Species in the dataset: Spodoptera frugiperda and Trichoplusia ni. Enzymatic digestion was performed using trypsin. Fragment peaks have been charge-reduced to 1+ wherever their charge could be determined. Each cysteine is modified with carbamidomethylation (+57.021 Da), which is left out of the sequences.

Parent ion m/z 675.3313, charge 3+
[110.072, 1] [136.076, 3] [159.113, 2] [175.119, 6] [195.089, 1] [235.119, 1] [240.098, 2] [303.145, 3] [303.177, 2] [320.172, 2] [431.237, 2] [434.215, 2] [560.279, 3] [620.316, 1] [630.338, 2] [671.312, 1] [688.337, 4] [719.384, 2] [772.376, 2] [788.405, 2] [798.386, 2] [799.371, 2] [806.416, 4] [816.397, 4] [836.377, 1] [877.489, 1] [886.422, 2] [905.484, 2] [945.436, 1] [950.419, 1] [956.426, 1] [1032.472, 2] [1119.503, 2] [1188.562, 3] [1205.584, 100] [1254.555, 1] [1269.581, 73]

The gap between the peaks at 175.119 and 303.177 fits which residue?
Observed difference: 128.058. Matching residue: glutamine (Q). Residue mass: 128.059.

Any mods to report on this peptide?
No modification to report.

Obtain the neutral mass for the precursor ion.
Neutral mass: 2022.972 Da; formula: (m/z − 1.00728) × 3.

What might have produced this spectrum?
SVPHGTIGGVSSEQQEQQR, very high

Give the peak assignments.
175.12 y1, 303.18 y2, 431.24 y3, 560.28 y4, 688.34 y5, 816.40 y6, 945.44 y7, 1032.47 y8, 1119.50 y9, 806.42 b9, 905.48 b10, 671.31 y5-NH3, 798.39 y6-H2O, 799.37 y6-NH3, 788.41 b9-H2O, 159.11 a2, 877.49 a10, 110.07 immonium H